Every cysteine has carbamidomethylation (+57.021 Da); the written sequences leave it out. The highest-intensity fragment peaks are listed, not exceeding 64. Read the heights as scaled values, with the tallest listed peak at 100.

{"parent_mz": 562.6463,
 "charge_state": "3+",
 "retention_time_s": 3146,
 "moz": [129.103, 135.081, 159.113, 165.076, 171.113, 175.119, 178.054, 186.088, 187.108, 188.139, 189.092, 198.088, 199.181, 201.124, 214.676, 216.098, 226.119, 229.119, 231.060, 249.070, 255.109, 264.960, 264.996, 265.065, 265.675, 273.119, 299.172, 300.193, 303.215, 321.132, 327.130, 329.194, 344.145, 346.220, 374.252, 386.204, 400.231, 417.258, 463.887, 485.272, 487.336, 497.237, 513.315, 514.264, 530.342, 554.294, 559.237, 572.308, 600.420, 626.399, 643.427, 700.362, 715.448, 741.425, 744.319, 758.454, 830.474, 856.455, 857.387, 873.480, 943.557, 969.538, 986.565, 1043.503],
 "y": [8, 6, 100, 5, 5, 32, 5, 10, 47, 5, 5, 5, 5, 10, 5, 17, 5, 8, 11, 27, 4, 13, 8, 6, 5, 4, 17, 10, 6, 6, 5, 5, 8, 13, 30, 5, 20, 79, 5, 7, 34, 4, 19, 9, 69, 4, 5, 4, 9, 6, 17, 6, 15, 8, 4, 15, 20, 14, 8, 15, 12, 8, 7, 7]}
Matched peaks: 159.113: a2+; 171.113: internal LG; 175.119: y1+; 186.088: internal GQ; 187.108: b2+; 198.088: internal QS-H2O; 201.124: internal LD-CO; 216.098: internal QS; 229.119: internal LD; 231.060: internal DD; 255.109: internal GQS-H2O; 265.675: y4++; 273.119: internal GQS; 299.172: internal LGQ; 300.193: b3+; 329.194: y2-NH3+; 344.145: internal LDD; 346.220: y2+; 386.204: internal LGQS; 400.231: y3-NH3+; 417.258: y3+; 485.272: b5+; 513.315: y4-NH3+; 530.342: y4+; 554.294: b6-H2O+; 572.308: b6+; 626.399: y5-NH3+; 643.427: y5+; 700.362: b7+; 741.425: y6-NH3+; 758.454: y6+; 856.455: y7-NH3+; 873.480: y7+; 969.538: y8-NH3+; 986.565: y8+; 1043.503: b10+
Matches:
- SVLGQSQLDDLLAK[+43.0058]R - 90%
Calculated mass: 1684.9108 Da
Mass error: +3.7 ppm
Backbone bonds with an ion: 12 of 14
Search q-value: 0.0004
Source protein: Protein QmcA (NITINOP_1306, A0A0S4KSJ5)
Location: 123-137
Neutral mass: 1684.917 Da
Residues the ladder does not order: S1-V2, G4-Q5

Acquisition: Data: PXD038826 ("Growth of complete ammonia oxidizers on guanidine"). The biological source of the sample is Candidatus Nitrospira inopinata. Digestion: trypsin. Fragmentation was carried out by HCD, with Q Exactive HF as the instrument.